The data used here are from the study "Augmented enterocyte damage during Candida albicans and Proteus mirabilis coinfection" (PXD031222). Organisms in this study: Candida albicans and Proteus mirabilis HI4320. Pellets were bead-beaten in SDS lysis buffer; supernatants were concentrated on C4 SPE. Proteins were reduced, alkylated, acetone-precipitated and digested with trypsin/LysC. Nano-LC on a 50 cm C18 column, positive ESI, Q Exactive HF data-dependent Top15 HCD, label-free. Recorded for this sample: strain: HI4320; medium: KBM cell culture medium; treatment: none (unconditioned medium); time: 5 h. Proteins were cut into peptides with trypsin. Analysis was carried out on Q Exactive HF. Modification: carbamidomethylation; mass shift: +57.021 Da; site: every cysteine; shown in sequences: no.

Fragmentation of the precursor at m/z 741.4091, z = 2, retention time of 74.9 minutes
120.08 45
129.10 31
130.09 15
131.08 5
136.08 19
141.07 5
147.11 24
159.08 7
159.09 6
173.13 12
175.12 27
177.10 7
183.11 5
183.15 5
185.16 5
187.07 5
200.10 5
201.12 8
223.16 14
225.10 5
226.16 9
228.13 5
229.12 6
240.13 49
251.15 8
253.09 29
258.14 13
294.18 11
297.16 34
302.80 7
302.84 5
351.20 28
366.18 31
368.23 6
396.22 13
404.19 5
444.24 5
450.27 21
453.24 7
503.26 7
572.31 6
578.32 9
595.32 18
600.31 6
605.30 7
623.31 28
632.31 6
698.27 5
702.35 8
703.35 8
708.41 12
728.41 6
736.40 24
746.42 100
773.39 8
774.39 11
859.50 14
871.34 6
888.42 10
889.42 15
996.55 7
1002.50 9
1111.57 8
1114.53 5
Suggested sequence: GTVIDHIPAQVGFK (confident)
PTMs: none
Error: -0.1 ppm
Explained intensity: 73%
Species: Proteus mirabilis
Neutral mass: 1480.804 Da
Residues the ladder does not order: G1-T2, I4-D5, P8-Q10
Annotated peaks: 120.08 -> Imm-F, 129.10 -> y1-H2O, 130.09 -> y1-NH3, 131.08 -> a2, 141.07 -> b2-H2O, 147.11 -> y1, 159.08 -> b2, 173.13 -> internal-TV-CO, 183.11 -> internal-TV-H2O, 200.10 -> internal-AQ, 201.12 -> internal-TV, 223.16 -> internal-HI-CO, 225.10 -> internal-DH-CO, 228.13 -> internal-QV, 229.12 -> internal-ID, 240.13 -> b3-H2O, 251.15 -> internal-HI, 253.09 -> internal-DH, 258.14 -> b3, 294.18 -> y2, 297.16 -> internal-PAQ, 351.20 -> y3, 366.18 -> internal-IDH, 396.22 -> internal-PAQV, 450.27 -> y4, 453.24 -> internal-PAQVG, 595.32 -> a6, 600.31 -> internal-PAQVGF, 605.30 -> b6-H2O, 623.31 -> b6, 708.41 -> a7, 736.40 -> b7, 746.42 -> y7, 859.50 -> y8, 996.55 -> y9